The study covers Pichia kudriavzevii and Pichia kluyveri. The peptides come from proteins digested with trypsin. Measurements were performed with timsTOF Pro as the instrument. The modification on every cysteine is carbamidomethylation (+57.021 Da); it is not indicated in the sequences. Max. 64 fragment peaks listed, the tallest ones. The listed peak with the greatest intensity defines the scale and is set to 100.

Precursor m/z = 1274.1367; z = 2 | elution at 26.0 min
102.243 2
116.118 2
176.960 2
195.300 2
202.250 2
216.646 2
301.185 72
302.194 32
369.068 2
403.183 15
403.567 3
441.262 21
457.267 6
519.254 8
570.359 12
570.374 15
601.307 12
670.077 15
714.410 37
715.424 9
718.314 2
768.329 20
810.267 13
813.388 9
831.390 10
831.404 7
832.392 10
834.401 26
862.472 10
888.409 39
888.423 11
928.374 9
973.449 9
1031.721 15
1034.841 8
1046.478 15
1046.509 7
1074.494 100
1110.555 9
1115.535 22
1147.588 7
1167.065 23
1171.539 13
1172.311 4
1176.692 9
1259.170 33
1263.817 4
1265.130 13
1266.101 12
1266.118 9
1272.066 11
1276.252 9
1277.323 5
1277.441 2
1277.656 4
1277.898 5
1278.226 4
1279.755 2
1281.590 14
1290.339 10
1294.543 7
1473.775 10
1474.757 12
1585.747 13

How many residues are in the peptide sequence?
Peptide length = 24 residues.

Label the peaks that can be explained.
301.185 y3 | 441.262 b4 | 570.359 y6 | 601.307 b5 | 714.410 y8 | 813.388 b7-H2O | 831.390 b7 | 832.392 b7 M+1 | 888.409 b8 | 1074.494 b9 | 1110.555 y21(2+) | 1167.065 y22(2+) | 1171.539 b10 | 1265.130 p-H2O(2+) | 1473.775 y15 | 1585.747 b14

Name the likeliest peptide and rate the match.
DVLICETGWPTQGQTFGSLGVPGK 0.99